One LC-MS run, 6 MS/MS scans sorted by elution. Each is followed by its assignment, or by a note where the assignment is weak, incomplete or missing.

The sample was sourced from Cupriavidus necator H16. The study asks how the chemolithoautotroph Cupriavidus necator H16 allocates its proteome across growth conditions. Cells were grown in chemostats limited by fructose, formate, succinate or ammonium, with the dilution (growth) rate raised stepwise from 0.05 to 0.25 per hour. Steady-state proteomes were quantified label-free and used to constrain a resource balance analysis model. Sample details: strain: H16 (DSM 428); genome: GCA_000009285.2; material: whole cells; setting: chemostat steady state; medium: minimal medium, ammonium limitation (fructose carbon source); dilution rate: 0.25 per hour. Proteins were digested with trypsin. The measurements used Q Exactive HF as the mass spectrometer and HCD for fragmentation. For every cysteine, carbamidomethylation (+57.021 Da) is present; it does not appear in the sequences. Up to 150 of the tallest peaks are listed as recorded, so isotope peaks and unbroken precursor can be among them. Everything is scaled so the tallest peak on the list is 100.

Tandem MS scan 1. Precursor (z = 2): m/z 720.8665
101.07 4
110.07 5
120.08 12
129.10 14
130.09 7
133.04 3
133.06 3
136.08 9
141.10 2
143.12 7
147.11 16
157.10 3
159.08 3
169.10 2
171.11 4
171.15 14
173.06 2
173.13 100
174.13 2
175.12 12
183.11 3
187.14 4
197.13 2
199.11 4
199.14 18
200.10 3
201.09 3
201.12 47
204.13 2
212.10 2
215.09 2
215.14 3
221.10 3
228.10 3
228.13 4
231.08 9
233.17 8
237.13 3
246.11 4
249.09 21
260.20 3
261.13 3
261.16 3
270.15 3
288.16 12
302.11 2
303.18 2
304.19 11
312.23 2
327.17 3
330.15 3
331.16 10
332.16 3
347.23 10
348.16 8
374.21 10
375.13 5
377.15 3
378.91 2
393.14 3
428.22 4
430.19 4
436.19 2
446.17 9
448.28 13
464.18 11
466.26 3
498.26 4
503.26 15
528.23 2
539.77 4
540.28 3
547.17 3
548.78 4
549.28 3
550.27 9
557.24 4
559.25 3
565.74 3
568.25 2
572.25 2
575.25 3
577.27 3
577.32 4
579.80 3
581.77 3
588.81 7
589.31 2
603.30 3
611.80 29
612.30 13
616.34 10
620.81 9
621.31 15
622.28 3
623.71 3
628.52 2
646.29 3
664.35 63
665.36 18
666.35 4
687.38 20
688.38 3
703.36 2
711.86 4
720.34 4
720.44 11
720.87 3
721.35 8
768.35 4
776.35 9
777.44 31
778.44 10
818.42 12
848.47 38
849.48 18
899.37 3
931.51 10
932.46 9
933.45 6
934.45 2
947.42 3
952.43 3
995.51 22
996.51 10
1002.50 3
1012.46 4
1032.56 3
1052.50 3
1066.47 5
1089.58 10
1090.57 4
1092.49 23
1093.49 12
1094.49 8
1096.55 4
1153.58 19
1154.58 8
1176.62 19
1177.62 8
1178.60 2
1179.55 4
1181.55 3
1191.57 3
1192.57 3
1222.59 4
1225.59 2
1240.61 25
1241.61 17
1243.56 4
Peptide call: SLSGTM[Oxidation]AISETSLK
How sure: 0.99
Peak assignments: 129.10 (y1-H2O+), 130.09 (y1-NH3+), 147.11 (y1+), 159.08 (GT internal), 173.13 (a2+), 174.13 (a2+ 13C), 183.11 (b2-H2O+), 201.12 (b2+), 221.10 (TM[Oxidation]-CO internal), 228.10 (SGT-H2O internal), 231.08 (TM[Oxidation]-H2O internal), 246.11 (SGT internal), 249.09 (TM[Oxidation] internal), 260.20 (y2+), 270.15 (b3-H2O+), 288.16 (b3+), 327.17 (b4-H2O+), 332.16 (M[Oxidation]AI internal), 347.23 (y3+), 377.15 (GTM[Oxidation]A internal), 393.14 (SGTM[Oxidation] internal), 428.22 (b5-H2O+), 448.28 (y4+), 466.26 (y9-CH4SO++), 498.26 (y9++), 539.77 (y10-H2O++), 540.28 (y10-H2O++ 13C), 548.78 (y10++), 549.28 (y10++ 13C), 575.25 (b6-H2O+), 577.32 (y5+), 588.81 (y12-CH4SO++), 589.31 (y12-CH4SO++ 13C), 611.80 (y12-H2O++), 612.30 (y12-H2O++ 13C), 620.81 (y12++), 646.29 (b7-H2O+), 664.35 (y6+), 665.36 (y6+ 13C), 711.86 (prec-H2O++), 777.44 (y7+), 778.44 (y7+ 13C), 848.47 (y8+), 849.48 (y8+ 13C), 931.51 (y9-CH4SO+), 995.51 (y9+), 996.51 (y9+ 13C), 1032.56 (y10-CH4SO+), 1089.58 (y11-CH4SO+), 1090.57 (y11-CH4SO+ 13C), 1096.55 (y10+), 1153.58 (y11+), 1154.58 (y11+ 13C), 1176.62 (y12-CH4SO+), 1177.62 (y12-CH4SO+ 13C), 1222.59 (y12-H2O+), 1240.61 (y12+), 1241.61 (y12+ 13C)

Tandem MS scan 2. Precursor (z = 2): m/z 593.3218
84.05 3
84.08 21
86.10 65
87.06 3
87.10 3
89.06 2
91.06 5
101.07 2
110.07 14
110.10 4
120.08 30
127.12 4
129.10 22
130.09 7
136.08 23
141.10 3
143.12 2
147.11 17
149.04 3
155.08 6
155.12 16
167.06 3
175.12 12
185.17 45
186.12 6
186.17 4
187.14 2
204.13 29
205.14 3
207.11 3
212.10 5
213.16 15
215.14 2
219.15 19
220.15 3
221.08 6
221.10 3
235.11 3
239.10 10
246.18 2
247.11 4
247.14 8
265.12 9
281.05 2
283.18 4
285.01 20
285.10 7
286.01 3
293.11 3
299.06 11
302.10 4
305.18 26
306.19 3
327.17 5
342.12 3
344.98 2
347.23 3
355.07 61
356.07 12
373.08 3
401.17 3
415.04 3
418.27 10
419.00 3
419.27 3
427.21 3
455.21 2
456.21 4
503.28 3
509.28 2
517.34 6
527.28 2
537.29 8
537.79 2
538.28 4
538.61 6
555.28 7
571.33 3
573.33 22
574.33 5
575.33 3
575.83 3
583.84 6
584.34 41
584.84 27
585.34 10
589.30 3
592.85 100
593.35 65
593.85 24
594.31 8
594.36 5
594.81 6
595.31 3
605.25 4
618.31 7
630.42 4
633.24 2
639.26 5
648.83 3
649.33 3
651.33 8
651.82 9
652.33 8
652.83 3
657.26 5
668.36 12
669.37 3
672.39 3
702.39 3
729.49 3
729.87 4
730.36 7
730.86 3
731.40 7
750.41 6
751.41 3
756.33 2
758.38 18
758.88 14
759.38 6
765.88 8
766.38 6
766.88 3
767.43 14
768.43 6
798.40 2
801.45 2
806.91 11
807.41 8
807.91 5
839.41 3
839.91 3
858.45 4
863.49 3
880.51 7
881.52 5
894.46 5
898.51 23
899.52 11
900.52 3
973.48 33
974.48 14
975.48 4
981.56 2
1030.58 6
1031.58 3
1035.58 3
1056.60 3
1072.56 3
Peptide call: IVN[Deamidated]GEVPESLK
How sure: 0.90
Protein: Chaperone protein ClpB (clpB1, Q0K9H5)
Residues: 222-232
Peak assignments: 84.05 (immonium E-H2O), 84.08 (immonium K-NH3), 86.10 (immonium L/I), 87.10 (immonium L/I 13C), 129.10 (y1-H2O+), 130.09 (y1-NH3+), 147.11 (y1+), 185.17 (a2+), 186.17 (a2+ 13C), 213.16 (b2+), 302.10 (N[Deamidated]GE internal), 347.23 (y3+), 401.17 (VN[Deamidated]GE internal), 573.33 (y5+), 574.33 (y5+ 13C), 575.33 (y5+ 13C2), 672.39 (y6+), 839.41 (b8+), 858.45 (y8+), 973.48 (y9+), 974.48 (y9+ 13C), 975.48 (y9+ 13C2), 1072.56 (y10+)

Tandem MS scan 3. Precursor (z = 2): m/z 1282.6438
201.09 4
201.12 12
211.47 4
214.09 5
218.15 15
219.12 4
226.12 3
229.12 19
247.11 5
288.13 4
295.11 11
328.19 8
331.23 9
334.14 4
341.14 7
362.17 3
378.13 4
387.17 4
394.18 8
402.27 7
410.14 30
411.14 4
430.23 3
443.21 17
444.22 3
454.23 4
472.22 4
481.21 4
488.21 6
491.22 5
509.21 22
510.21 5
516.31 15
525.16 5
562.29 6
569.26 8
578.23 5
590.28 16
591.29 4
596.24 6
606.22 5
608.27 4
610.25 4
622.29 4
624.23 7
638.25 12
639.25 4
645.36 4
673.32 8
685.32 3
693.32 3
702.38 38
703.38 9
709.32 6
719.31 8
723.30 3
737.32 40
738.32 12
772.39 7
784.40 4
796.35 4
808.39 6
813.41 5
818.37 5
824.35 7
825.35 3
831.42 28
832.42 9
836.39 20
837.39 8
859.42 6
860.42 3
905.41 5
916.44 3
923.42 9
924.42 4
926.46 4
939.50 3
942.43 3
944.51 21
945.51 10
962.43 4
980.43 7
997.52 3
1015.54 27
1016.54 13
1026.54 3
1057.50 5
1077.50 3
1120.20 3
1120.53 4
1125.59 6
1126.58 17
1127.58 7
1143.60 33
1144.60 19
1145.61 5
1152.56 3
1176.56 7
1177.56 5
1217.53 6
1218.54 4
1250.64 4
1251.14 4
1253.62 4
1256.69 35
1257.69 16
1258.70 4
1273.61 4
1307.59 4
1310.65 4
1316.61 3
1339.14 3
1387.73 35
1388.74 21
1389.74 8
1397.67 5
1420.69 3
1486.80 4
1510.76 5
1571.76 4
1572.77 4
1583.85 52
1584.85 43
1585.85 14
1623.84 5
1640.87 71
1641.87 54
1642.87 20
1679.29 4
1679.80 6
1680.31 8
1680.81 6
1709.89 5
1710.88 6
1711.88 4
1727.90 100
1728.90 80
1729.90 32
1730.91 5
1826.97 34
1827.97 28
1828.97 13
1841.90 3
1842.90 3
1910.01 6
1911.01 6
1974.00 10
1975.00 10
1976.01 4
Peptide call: DLVDFM[Oxidation]VSGPVMIQALEGENAIAK with an M+1 precursor
How sure: 0.99
Protein: Nucleoside diphosphate kinase (ndk, Q0K958)
Residues: 62-85
Peak assignments: 201.12 (a2+), 218.15 (y2+), 219.12 (M[Oxidation]V-CO internal), 229.12 (b2+), 247.11 (M[Oxidation]V internal), 295.11 (FM[Oxidation] internal), 328.19 (b3+), 331.23 (y3+), 334.14 (M[Oxidation]VS internal), 362.17 (VDF internal), 394.18 (FM[Oxidation]V internal), 402.27 (y4+), 410.14 (DFM[Oxidation] internal), 411.14 (DFM[Oxidation] internal 13C), 443.21 (b4+), 444.22 (b4+ 13C), 481.21 (FM[Oxidation]VS internal), 509.21 (VDFM[Oxidation] internal), 510.21 (VDFM[Oxidation] internal 13C), 516.31 (y5+), 562.29 (a5+), 590.28 (b5+), 591.29 (b5+ 13C), 673.32 (b6-CH4SO+), 702.38 (y7+), 703.38 (y7+ 13C), 709.32 (a6+), 719.31 (b6-H2O+), 737.32 (b6+), 738.32 (b6+ 13C), 772.39 (b7-CH4SO+), 808.39 (a7+), 813.41 (y8-H2O+), 818.37 (b7-H2O+), 831.42 (y8+), 832.42 (y8+ 13C), 836.39 (b7+), 837.39 (b7+ 13C), 859.42 (b8-CH4SO+), 860.42 (b8-CH4SO+ 13C), 905.41 (b8-H2O+), 916.44 (b9-CH4SO+), 923.42 (b8+), 924.42 (b8+ 13C), 944.51 (y9+), 945.51 (y9+ 13C), 962.43 (b9-H2O+), 980.43 (b9+), 1015.54 (y10+), 1016.54 (y10+ 13C), 1077.50 (b10+), 1125.59 (y11-H2O+), 1126.58 (y11-NH3+), 1127.58 (y11-NH3+ 13C), 1143.60 (y11+), 1144.60 (y11+ 13C), 1145.61 (y11+ 13C2), 1176.56 (b11+), 1177.56 (b11+ 13C), 1256.69 (y12+), 1257.69 (y12+ 13C), 1258.70 (y12+ 13C2), 1307.59 (b12+), 1387.73 (y13+), 1388.74 (y13+ 13C), 1389.74 (y13+ 13C2), 1420.69 (b13+), 1486.80 (y14+), 1583.85 (y15+), 1584.85 (y15+ 13C), 1585.85 (y15+ 13C2), 1623.84 (y16-NH3+), 1640.87 (y16+), 1641.87 (y16+ 13C), 1642.87 (y16+ 13C2), 1709.89 (y17-H2O+), 1710.88 (y17-NH3+), 1711.88 (y17-NH3+ 13C), 1727.90 (y17+), 1728.90 (y17+ 13C), 1729.90 (y17+ 13C2), 1730.91 (y17+ 13C3), 1826.97 (y18+), 1827.97 (y18+ 13C), 1828.97 (y18+ 13C2), 1910.01 (y19-CH4SO+), 1911.01 (y19-CH4SO+ 13C), 1974.00 (y19+), 1975.00 (y19+ 13C), 1976.01 (y19+ 13C2)

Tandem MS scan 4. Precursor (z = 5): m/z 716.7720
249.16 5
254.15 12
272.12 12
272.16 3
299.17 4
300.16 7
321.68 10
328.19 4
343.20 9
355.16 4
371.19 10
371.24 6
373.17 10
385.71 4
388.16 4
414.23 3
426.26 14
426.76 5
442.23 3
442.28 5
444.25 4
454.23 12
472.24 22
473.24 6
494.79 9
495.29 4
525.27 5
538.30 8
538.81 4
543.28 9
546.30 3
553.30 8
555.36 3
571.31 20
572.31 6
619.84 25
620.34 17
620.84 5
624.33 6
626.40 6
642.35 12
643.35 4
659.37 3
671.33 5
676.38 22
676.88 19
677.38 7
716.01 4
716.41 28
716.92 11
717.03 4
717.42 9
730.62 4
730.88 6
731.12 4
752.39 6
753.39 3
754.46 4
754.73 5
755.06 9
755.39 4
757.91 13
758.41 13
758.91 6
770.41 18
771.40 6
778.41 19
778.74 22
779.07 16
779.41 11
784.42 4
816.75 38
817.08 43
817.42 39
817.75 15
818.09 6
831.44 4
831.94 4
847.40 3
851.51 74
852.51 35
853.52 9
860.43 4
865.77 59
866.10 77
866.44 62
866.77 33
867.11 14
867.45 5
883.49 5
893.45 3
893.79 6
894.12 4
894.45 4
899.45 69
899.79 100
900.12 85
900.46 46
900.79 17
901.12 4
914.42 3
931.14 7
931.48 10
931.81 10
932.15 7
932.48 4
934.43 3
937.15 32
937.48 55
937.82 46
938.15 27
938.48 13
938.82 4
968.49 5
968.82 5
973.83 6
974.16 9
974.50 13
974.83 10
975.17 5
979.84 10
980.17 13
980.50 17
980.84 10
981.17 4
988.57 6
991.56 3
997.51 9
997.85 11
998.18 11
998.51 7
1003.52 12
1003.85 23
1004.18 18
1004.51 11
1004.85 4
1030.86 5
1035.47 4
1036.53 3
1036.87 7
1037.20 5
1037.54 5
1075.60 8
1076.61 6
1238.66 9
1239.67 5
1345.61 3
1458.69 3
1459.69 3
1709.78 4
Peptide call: VTAAEVAQLTFDAIRDESFYIYSHPQALAPVR with an M+1 precursor
How sure: 0.99
Protein: SDR family oxidoreductase (H16_A1536, Q0KBF3)
Residues: 237-268
Peak assignments: 254.15 (b3-H2O+), 272.12 (AAE internal), 272.16 (b3+), 299.17 (VAQ internal), 300.16 (AEV internal), 343.20 (b4+), 371.19 (AAEV internal), 371.24 (y3+), 373.17 (TAAE internal), 388.16 (YSH internal), 414.23 (AQLT internal), 426.26 (y8++), 426.76 (y8++ 13C), 442.28 (y4+), 444.25 (a5+), 454.23 (b5-H2O+), 472.24 (b5+), 473.24 (b5+ 13C), 494.79 (y9++), 495.29 (y9++ 13C), 538.30 (y10++), 538.81 (y10++ 13C), 553.30 (b6-H2O+), 555.36 (y5+), 571.31 (b6+), 572.31 (b6+ 13C), 619.84 (y11++), 620.34 (y11++ 13C), 620.84 (y11++ 13C2), 624.33 (b7-H2O+), 626.40 (y6+), 642.35 (b7+), 643.35 (b7+ 13C), 676.38 (y12++), 676.88 (y12++ 13C), 677.38 (y12++ 13C2), 752.39 (b8-H2O+), 754.46 (y7+), 754.73 (y19+++), 755.06 (y19+++ 13C), 755.39 (y19+++ 13C2), 757.91 (y13++), 758.41 (y13++ 13C), 758.91 (y13++ 13C2), 770.41 (b8+), 778.41 (y20+++), 778.74 (y20+++ 13C), 779.07 (y20+++ 13C2), 779.41 (y20+++ 13C3), 816.75 (y21+++), 817.08 (y21+++ 13C), 817.42 (y21+++ 13C2), 817.75 (y21+++ 13C3), 831.44 (y14++), 831.94 (y14++ 13C), 851.51 (y8+), 852.51 (y8+ 13C), 853.52 (y8+ 13C2), 865.77 (y22+++), 866.10 (y22+++ 13C), 866.44 (y22+++ 13C2), 866.77 (y22+++ 13C3), 883.49 (b9+), 899.45 (y23+++), 899.79 (y23+++ 13C), 900.12 (y23+++ 13C2), 900.46 (y23+++ 13C3), 937.15 (y24+++), 937.48 (y24+++ 13C), 937.82 (y24+++ 13C2), 938.15 (y24+++ 13C3), 979.84 (y25+++), 980.17 (y25+++ 13C), 980.50 (y25+++ 13C2), 980.84 (y25+++ 13C3), 988.57 (y9+), 1003.52 (y26+++), 1003.85 (y26+++ 13C), 1004.18 (y26+++ 13C2), 1004.51 (y26+++ 13C3), 1036.53 (y27+++), 1036.87 (y27+++ 13C), 1037.20 (y27+++ 13C2), 1037.54 (y27+++ 13C3), 1075.60 (y10+), 1076.61 (y10+ 13C), 1238.66 (y11+), 1239.67 (y11+ 13C)

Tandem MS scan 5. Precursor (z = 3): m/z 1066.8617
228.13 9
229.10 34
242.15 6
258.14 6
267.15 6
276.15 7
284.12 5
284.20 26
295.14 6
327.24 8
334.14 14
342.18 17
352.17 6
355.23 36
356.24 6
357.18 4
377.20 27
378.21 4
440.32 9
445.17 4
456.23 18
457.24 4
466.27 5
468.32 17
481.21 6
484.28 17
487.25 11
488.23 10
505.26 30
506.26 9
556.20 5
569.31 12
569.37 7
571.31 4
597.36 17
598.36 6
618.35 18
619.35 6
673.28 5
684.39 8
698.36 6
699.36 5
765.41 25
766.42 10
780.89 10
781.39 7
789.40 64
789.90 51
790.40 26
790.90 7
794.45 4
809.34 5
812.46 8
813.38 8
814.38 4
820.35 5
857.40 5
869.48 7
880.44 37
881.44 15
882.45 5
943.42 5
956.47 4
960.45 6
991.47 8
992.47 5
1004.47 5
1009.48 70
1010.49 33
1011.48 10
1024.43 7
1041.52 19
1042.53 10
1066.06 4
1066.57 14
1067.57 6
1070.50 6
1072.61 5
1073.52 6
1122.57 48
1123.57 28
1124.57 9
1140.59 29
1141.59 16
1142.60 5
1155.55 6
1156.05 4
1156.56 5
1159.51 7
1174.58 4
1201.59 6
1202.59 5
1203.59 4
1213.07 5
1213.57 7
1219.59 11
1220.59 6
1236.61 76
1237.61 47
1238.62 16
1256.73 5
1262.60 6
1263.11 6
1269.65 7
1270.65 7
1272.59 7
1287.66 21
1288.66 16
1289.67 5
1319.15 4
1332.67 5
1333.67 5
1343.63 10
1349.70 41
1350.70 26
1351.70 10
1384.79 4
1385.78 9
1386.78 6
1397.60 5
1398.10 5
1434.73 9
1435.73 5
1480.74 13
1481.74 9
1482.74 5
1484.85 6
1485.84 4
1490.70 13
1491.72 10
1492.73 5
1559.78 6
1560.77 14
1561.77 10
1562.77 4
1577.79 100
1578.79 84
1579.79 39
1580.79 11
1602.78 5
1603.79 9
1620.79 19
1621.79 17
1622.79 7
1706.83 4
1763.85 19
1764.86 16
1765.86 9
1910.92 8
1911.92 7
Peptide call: GLIALESQGGDVFFGEPMLNLEDFIQTEK with an M+1 precursor
How sure: 0.99
Protein: DUF853 domain-containing protein (H16_A0917, Q0KD58)
Residues: 186-214
Peak assignments: 228.13 (LN internal), 229.10 (PM internal), 242.15 (IQ internal), 258.14 (y2-H2O+), 267.15 (FF-CO internal), 276.15 (y2+), 284.12 (GEP internal), 284.20 (b3+), 295.14 (FF internal), 327.24 (a4+), 334.14 (FGE internal), 342.18 (PML internal), 352.17 (FFG internal), 355.23 (b4+), 356.24 (b4+ 13C), 357.18 (NLE internal), 377.20 (y3+), 378.21 (y3+ 13C), 440.32 (a5+), 456.23 (PMLN internal), 468.32 (b5+), 481.21 (FFGE internal), 487.25 (y4-H2O+), 488.23 (y4-NH3+), 505.26 (y4+), 506.26 (y4+ 13C), 569.31 (PMLNL internal), 569.37 (a6+), 597.36 (b6+), 598.36 (b6+ 13C), 618.35 (y5+), 619.35 (y5+ 13C), 684.39 (b7+), 698.36 (PMLNLE internal), 699.36 (PMLNLE internal 13C), 765.41 (y6+), 766.42 (y6+ 13C), 780.89 (y13-NH3++), 781.39 (y13-NH3++ 13C), 789.40 (y13++), 789.90 (y13++ 13C), 790.40 (y13++ 13C2), 790.90 (y13++ 13C3), 794.45 (b8-H2O+), 812.46 (b8+), 869.48 (b9+), 880.44 (y7+), 881.44 (y7+ 13C), 882.45 (y7+ 13C2), 991.47 (y8-H2O+), 992.47 (y8-H2O+ 13C), 1009.48 (y8+), 1010.49 (y8+ 13C), 1041.52 (b11+), 1042.53 (b11+ 13C), 1122.57 (y9+), 1123.57 (y9+ 13C), 1124.57 (y9+ 13C2), 1140.59 (b12+), 1141.59 (b12+ 13C), 1142.60 (b12+ 13C2), 1219.59 (y10-NH3+), 1220.59 (y10-NH3+ 13C), 1236.61 (y10+), 1237.61 (y10+ 13C), 1238.62 (y10+ 13C2), 1269.65 (b13-H2O+), 1270.65 (b13-H2O+ 13C), 1287.66 (b13+), 1288.66 (b13+ 13C), 1289.67 (b13+ 13C2), 1332.67 (y11-NH3+), 1333.67 (y11-NH3+ 13C), 1349.70 (y11+), 1350.70 (y11+ 13C), 1351.70 (y11+ 13C2), 1434.73 (b14+), 1435.73 (b14+ 13C), 1480.74 (y12+), 1481.74 (y12+ 13C), 1482.74 (y12+ 13C2), 1559.78 (y13-H2O+), 1560.77 (y13-NH3+), 1561.77 (y13-NH3+ 13C), 1562.77 (y13-NH3+ 13C2), 1577.79 (y13+), 1578.79 (y13+ 13C), 1579.79 (y13+ 13C2), 1580.79 (y13+ 13C3), 1602.78 (b16-H2O+), 1603.79 (b16-H2O+ 13C), 1620.79 (b16+), 1621.79 (b16+ 13C), 1622.79 (b16+ 13C2), 1706.83 (y14+), 1763.85 (y15+), 1764.86 (y15+ 13C), 1765.86 (y15+ 13C2), 1910.92 (y16+), 1911.92 (y16+ 13C)

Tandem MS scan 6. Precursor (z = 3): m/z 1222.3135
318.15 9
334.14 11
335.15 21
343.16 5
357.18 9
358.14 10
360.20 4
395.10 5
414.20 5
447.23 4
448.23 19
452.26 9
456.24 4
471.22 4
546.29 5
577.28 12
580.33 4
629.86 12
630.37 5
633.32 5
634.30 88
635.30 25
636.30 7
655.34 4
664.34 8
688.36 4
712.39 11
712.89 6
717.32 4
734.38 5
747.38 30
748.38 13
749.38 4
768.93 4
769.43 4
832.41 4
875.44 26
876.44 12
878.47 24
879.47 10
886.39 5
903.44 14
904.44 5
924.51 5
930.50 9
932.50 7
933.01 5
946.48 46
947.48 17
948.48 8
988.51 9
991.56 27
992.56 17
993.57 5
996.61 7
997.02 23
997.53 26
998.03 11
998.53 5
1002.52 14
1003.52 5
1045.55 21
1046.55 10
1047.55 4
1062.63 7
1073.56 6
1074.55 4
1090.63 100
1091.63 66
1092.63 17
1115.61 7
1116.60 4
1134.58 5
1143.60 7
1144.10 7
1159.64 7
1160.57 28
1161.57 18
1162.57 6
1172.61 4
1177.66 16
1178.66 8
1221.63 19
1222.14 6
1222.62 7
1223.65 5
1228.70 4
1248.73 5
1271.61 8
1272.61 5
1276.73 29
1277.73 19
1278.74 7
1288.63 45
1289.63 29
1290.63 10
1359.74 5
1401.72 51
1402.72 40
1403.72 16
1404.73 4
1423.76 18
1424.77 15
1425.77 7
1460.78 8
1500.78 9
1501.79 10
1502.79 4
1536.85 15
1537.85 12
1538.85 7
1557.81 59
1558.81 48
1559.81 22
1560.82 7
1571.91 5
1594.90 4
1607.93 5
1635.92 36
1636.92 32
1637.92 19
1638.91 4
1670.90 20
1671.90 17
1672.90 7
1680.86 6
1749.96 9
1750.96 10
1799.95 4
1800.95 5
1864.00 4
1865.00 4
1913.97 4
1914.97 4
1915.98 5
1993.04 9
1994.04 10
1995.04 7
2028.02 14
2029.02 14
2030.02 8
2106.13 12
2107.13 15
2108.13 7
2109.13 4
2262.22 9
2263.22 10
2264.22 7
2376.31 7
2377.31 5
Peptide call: Q[Deamidated]ALRPDTILVSVMLVNNEIGVIQDVAQIGEICR
How sure: 0.75
Next best: QALRPDTILVSVMLVNNEIGVIQDVAQIGEICR with an M+1 precursor - 0.10; something else - 0.15
The extra dalton could be deamidation or an isotope peak.
Protein: Cysteine desulfurase IscS (iscS, Q0KCH2)
Residues: 140-172
Peak assignments (first sequence): 318.15 (SVM internal), 335.15 (y2+), 343.16 (QDV internal), 357.18 (NEI internal), 358.14 (NNE internal), 414.20 (NEIG internal), 448.23 (y3+), 452.26 (b4-H2O+), 456.24 (VIQD internal), 471.22 (NNEI internal), 577.28 (y4+), 634.30 (y5+), 635.30 (y5+ 13C), 636.30 (y5+ 13C2), 664.34 (b6-H2O+), 747.38 (y6+), 748.38 (y6+ 13C), 749.38 (y6+ 13C2), 875.44 (y7+), 876.44 (y7+ 13C), 878.47 (b8-H2O+), 879.47 (b8-H2O+ 13C), 924.51 (b17-H2O++), 946.48 (y8+), 947.48 (y8+ 13C), 948.48 (y8+ 13C2), 991.56 (b9-H2O+), 992.56 (b9-H2O+ 13C), 993.57 (b9-H2O+ 13C2), 1045.55 (y9+), 1046.55 (y9+ 13C), 1047.55 (y9+ 13C2), 1090.63 (b10-H2O+), 1091.63 (b10-H2O+ 13C), 1092.63 (b10-H2O+ 13C2), 1160.57 (y10+), 1161.57 (y10+ 13C), 1162.57 (y10+ 13C2), 1177.66 (b11-H2O+), 1178.66 (b11-H2O+ 13C), 1271.61 (y11-NH3+), 1272.61 (y11-NH3+ 13C), 1276.73 (b12-H2O+), 1277.73 (b12-H2O+ 13C), 1278.74 (b12-H2O+ 13C2), 1288.63 (y11+), 1289.63 (y11+ 13C), 1290.63 (y11+ 13C2), 1401.72 (y12+), 1402.72 (y12+ 13C), 1403.72 (y12+ 13C2), 1404.73 (y12+ 13C3), 1500.78 (y13+), 1501.79 (y13+ 13C), 1502.79 (y13+ 13C2), 1557.81 (y14+), 1558.81 (y14+ 13C), 1559.81 (y14+ 13C2), 1560.82 (y14+ 13C3), 1670.90 (y15+), 1671.90 (y15+ 13C), 1672.90 (y15+ 13C2), 1913.97 (y17+), 1914.97 (y17+ 13C), 1915.98 (y17+ 13C2), 2028.02 (y18+), 2029.02 (y18+ 13C), 2030.02 (y18+ 13C2)